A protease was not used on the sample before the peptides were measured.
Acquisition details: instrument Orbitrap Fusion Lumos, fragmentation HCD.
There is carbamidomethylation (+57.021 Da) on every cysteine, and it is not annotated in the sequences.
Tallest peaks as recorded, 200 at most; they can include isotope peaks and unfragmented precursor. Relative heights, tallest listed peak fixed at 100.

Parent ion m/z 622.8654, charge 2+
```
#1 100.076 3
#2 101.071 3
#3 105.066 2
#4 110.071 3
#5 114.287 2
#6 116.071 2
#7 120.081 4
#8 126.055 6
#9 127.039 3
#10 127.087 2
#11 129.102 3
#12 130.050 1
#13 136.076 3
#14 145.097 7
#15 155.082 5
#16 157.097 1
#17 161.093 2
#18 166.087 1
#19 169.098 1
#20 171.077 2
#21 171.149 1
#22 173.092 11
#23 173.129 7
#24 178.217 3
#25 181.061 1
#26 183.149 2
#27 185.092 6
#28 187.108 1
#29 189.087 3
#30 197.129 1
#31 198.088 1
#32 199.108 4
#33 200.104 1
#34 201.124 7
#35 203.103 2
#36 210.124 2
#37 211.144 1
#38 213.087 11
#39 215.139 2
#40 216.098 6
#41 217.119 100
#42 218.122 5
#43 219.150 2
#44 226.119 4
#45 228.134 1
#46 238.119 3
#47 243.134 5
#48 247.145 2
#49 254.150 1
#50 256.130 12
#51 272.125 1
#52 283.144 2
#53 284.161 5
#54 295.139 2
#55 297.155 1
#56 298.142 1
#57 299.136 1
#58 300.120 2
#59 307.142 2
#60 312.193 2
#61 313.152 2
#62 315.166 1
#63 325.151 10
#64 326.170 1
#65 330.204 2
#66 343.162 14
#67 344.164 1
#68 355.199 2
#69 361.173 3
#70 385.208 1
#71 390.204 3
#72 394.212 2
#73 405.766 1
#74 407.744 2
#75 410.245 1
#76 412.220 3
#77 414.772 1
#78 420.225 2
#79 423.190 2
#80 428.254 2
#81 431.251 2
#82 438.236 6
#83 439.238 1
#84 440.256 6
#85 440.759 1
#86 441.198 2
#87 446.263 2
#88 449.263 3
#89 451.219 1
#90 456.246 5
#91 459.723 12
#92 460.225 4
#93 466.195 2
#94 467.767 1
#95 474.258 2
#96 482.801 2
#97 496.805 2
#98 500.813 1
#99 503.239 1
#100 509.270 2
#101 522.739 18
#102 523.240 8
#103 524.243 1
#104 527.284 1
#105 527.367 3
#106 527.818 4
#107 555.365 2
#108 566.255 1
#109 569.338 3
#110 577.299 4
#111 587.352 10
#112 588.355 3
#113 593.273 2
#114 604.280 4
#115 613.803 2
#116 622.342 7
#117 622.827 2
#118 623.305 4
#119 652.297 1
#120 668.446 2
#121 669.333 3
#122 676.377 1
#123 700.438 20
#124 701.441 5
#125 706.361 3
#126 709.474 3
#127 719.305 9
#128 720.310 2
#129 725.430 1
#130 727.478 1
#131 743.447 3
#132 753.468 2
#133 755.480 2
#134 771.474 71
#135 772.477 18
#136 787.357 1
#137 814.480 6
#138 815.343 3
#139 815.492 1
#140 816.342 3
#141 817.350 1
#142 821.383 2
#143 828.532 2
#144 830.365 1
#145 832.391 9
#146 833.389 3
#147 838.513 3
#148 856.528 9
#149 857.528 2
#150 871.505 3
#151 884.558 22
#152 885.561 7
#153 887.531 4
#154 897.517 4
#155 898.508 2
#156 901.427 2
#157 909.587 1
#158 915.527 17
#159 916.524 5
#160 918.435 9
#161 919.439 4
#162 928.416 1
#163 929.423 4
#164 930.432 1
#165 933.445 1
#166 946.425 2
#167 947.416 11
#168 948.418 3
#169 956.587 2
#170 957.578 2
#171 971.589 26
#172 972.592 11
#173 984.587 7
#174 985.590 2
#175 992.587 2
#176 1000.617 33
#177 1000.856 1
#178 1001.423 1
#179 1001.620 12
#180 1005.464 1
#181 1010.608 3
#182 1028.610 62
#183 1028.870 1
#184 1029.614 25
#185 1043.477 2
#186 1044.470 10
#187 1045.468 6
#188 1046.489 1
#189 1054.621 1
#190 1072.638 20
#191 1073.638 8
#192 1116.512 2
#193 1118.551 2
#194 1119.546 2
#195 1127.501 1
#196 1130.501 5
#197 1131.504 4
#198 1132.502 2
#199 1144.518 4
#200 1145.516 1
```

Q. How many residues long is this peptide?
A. 12 residues in total.

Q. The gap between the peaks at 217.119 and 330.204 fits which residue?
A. The interval measures 113.085 and matches leucine or isoleucine (L/I), residue mass 113.084.

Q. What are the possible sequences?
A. ATTSIALRTLPT (confidence 99%)

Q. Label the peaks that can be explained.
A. y2 +PT at 217.119, y3 +L at 330.204, y4 +T at 431.251, y5 +R at 587.352, y6 +L at 700.438, y7 +A at 771.474, y8 +I at 884.558, y9 +S at 971.589, y10 +T at 1072.638, b2 +AT at 173.092, b4 +TS at 361.173, b5 +I at 474.258, b8 +ALR at 814.480, b8^2 at 407.744, b9 +T at 915.527, b10 +L at 1028.610, y2-H2O at 199.108, y3-H2O at 312.193, y5-H2O at 569.338, y7-H2O at 753.468, y10-H2O at 1054.621, y10-H2O^2 at 527.818, b2-H2O at 155.082, b3-H2O at 256.130, b4-H2O at 343.162, b5-H2O at 456.246, b6-H2O at 527.284, b9-H2O at 897.517, b9-NH3 at 898.508, b9-H2O^2 at 449.263, b10-H2O at 1010.608, a2 at 145.097, a5 at 446.263, a9 at 887.531, a10 at 1000.617, int. TS-CO at 161.093, int. TS-H2O at 171.077, int. SI-CO at 173.129, int. LP-CO at 183.149, int. TT-H2O at 185.092, int. TS at 189.087, int. TL-H2O at 197.129, int. SI at 201.124, int. TT at 203.103, int. LP at 211.144, int. TL at 215.139, y2 M+1 at 218.122, b4-H2O M+1 at 344.164, y5 M+1 at 588.355, y6 M+1 at 701.441, y7 M+1 at 772.477, y8 M+1 at 885.561, b9 M+1 at 916.524, y9 M+1 at 972.592, a10 M+1 at 1001.620, b10 M+1 at 1029.614, y10 M+1 at 1073.638